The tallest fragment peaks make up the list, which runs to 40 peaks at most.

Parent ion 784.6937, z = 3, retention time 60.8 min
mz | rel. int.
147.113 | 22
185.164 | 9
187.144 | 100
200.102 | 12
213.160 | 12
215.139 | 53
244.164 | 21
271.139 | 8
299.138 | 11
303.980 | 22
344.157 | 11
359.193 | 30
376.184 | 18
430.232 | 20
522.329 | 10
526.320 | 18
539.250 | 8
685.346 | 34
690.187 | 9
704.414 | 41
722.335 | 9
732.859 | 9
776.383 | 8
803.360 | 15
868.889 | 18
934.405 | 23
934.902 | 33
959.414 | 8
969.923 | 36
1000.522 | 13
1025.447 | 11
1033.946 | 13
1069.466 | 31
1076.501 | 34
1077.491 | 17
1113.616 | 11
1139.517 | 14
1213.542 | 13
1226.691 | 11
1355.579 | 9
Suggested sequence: TLAQAMMYTQHPEQYEAPDK, confident
Monoisotopic mass: 2351.0562 Da
Mass error: +1.3 ppm
Bond coverage: 12 of 19
Protein match: Transportin 2 (TNPO2, A0A3Q1MEC9)
Species: Bos taurus
Residues the ladder does not order: T1-L2, Y8-Q10, P12-Q14, Y15-E16, P18-D19
Ion assignments: y_1 at 147.113; y_3 at 359.193; y_4 at 430.232; y_6 at 722.335; y_9 at 1076.501; y_10 at 1213.542; y_13^2+ at 803.360; y_14^2+ at 868.889; y_15^2+ at 934.405; y_16^2+ at 969.923; y_17^2+ at 1033.946; y_18^2+ at 1069.466; b_2 at 215.139; b_10 at 1139.517; y_5-H2O^2+ at 271.139; y_17-NH3^2+ at 1025.447; a_2 at 187.144; internal AQ at 200.102; y_15^2+ isotope at 934.902

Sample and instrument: Taxon: Bos taurus. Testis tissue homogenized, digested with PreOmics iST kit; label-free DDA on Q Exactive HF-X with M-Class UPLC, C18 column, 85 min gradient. The sample: material: testes parenchyma. Protease: trypsin. Fragmentation type: HCD.